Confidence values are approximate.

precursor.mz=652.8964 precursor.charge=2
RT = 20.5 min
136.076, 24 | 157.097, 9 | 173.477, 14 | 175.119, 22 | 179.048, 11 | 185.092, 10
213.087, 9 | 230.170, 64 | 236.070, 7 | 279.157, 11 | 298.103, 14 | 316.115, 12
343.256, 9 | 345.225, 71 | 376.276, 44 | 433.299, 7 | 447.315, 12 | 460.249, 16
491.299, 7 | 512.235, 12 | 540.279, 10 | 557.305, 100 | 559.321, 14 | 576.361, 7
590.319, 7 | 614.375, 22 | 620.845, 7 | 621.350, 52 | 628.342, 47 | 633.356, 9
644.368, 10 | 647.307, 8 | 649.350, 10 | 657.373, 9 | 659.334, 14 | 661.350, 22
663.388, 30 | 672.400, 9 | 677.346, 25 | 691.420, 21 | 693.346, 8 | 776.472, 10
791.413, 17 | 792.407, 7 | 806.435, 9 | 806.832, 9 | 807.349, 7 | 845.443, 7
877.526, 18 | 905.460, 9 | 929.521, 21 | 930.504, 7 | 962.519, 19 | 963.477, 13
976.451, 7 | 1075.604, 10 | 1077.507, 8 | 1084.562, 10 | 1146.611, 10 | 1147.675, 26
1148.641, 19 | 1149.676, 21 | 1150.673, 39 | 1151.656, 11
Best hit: (+229.16)-LGVDSIDK(+229.16)
Certainty: 90%
Other possibilities: none
Modifications: a TMT 6/10/11-plex tag on the N-terminus and a TMT 6/10/11-plex tag on K8
Chemical formula: C52[13C]8H103N11[15N]2O18
Monoisotopic mass: 1303.7753 Da
Precursor error: +2.2 ppm
Cleavages seen: 5 of 7
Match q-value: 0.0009
Neutral mass: 1303.778 Da
Order not shown by the fragments: G2-V3, S5-I6
Identified fragments:
136.076, 24 ? | 157.097, 9 ? | 173.477, 14 ? | 175.119, 22 ? | 179.048, 11 ? | 185.092, 10 ?
213.087, 9 ? | 230.170, 64 cleaved tag | 236.070, 7 ? | 279.157, 11 ? | 298.103, 14 ? | 316.115, 12 ?
343.256, 9 b1 | 345.225, 71 ? | 376.276, 44 y1 | 433.299, 7 ? | 447.315, 12 ? | 460.249, 16 ?
491.299, 7 y2 | 512.235, 12 ? | 540.279, 10 ? | 557.305, 100 ? | 559.321, 14 ? | 576.361, 7 ?
590.319, 7 ? | 614.375, 22 b4 | 620.845, 7 ? | 621.350, 52 ? | 628.342, 47 ? | 633.356, 9 ?
644.368, 10 ? | 647.307, 8 ? | 649.350, 10 ? | 657.373, 9 ? | 659.334, 14 ? | 661.350, 22 ?
663.388, 30 ? | 672.400, 9 ? | 677.346, 25 ? | 691.420, 21 y4 | 693.346, 8 ? | 776.472, 10 ?
791.413, 17 ? | 792.407, 7 ? | 806.435, 9 y5 | 806.832, 9 ? | 807.349, 7 ? | 845.443, 7 ?
877.526, 18 ? | 905.460, 9 ? | 929.521, 21 b7 | 930.504, 7 ? | 962.519, 19 y7 | 963.477, 13 ?
976.451, 7 ? | 1075.604, 10 ? | 1077.507, 8 ? | 1084.562, 10 ? | 1146.611, 10 ? | 1147.675, 26 ?
1148.641, 19 ? | 1149.676, 21 ? | 1150.673, 39 ? | 1151.656, 11 ?

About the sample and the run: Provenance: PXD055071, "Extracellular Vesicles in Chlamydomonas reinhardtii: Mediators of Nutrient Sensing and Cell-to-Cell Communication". The sample analysed here came from Chlamydomonas reinhardtii. Recorded for this sample: material: extracellular vesicles from culture medium. The protease here was trypsin. The mass spectrometer used was Orbitrap Fusion, with HCD as the fragmentation method.